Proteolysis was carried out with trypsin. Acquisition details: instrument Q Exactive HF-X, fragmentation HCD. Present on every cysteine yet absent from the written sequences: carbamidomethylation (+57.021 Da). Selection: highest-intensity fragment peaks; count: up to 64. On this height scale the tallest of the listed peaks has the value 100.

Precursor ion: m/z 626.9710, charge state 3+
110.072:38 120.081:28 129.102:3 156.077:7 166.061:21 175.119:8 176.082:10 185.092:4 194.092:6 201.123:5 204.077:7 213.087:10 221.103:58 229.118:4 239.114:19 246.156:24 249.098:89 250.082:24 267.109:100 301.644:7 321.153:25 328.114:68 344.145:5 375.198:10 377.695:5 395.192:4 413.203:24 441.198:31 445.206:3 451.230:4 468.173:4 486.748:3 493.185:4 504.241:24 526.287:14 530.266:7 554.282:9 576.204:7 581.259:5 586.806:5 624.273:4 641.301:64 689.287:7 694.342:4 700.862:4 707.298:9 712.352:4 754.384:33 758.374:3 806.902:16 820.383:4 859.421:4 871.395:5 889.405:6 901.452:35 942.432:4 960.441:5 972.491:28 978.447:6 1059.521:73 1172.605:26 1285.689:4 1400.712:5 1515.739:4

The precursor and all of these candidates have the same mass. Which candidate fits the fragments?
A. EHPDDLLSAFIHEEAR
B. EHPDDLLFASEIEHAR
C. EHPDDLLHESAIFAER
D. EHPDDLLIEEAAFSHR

A, which is EHPDDLLSAFIHEEAR. The number of matched b and y ions is 26 for A, 17 for B, 15 for C and 14 for D.

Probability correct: 99%
Explained peaks:
- 110.07: immonium H
- 120.08: immonium F
- 175.12: y1
- 185.09: internal PD-CO
- 201.12: internal LS
- 213.09: internal PD
- 229.12: internal DL
- 239.11: a2
- 246.16: y2
- 249.10: b2-H2O
- 267.11: b2
- 321.15: y5^2
- 328.11: internal PDD
- 344.15: internal DDL
- 375.20: y3
- 377.70: y6^2
- 441.20: internal PDDL
- 445.21: b8-H2O^2
- 451.23: y7^2
- 486.75: y8^2
- 504.24: y4
- 530.27: y9^2
- 554.28: internal PDDLL
- 576.20: b5-H2O
- 586.81: y10^2
- 624.27: y5-NH3
- 641.30: y5
- 689.29: b6-H2O
- 700.86: y12^2
- 707.30: b6
- 754.38: y6
- 758.37: y13^2
- 806.90: y14^2
- 820.38: b7
- 889.41: b8-H2O
- 901.45: y7
- 960.44: b9-H2O
- 972.49: y8
- 978.45: b9
- 1059.52: y9
- 1172.61: y10
- 1285.69: y11
- 1400.71: y12
- 1515.74: y13